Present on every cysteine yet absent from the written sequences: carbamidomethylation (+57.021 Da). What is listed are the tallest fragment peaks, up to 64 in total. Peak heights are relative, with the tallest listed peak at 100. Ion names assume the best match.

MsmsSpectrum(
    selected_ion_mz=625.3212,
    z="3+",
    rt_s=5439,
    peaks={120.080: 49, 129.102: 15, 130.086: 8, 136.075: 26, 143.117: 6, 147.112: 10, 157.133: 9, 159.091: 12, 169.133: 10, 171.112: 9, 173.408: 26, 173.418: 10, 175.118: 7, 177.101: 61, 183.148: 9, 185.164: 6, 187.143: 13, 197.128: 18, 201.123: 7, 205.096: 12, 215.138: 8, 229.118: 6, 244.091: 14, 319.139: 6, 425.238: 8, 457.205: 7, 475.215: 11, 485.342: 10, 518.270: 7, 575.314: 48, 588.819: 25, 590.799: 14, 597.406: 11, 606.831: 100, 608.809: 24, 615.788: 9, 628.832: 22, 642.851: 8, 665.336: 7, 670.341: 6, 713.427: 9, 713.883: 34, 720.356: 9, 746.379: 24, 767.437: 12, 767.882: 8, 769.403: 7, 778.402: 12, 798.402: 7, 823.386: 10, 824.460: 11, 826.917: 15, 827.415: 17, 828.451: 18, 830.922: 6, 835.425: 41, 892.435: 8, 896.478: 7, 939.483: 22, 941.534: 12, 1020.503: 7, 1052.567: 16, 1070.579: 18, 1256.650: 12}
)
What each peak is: 147.112 [y1]; 485.342 [y4]; 713.427 [y6]; 828.451 [y7]; 941.534 [y8]; 1070.579 [y9]; 1256.650 [y10]; 628.832 [y10++]; 713.883 [y12++]; 778.402 [y13++]; 835.425 [y14++]; 205.096 [b2]; 319.139 [b3]; 129.102 [y1-H2O]; 130.086 [y1-NH3]; 1052.567 [y9-H2O]; 769.403 [y13-H2O++]; 826.917 [y14-NH3++]; 177.101 [a2]; 457.205 [int(IDNN)]; 120.080 [imm(F)]; 159.091 [imm(W)]; 827.415 [y14-NH3++ 13C]
Sequences that fit: {"GFNEGLWEIDNNPK(me)VK": "85%", "other": "15%"}
Modifications: methylation on K14
Error: +2.5 ppm
Share of listed intensity explained: 42%
Backbone bonds with an ion: 10 of 15
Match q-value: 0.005
From protein: PC4 and SFRS1-interacting protein (PSIP1, O75475)
Residues: 76-91
Organism: Homo sapiens
Residues whose order the peaks leave open: G1-F2, G5-L6, P13-V15

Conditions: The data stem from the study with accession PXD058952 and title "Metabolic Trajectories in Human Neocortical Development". Species of origin: Homo sapiens. Peptides were produced with trypsin as the protease. Precursors were fragmented using HCD; instrument: Orbitrap Fusion.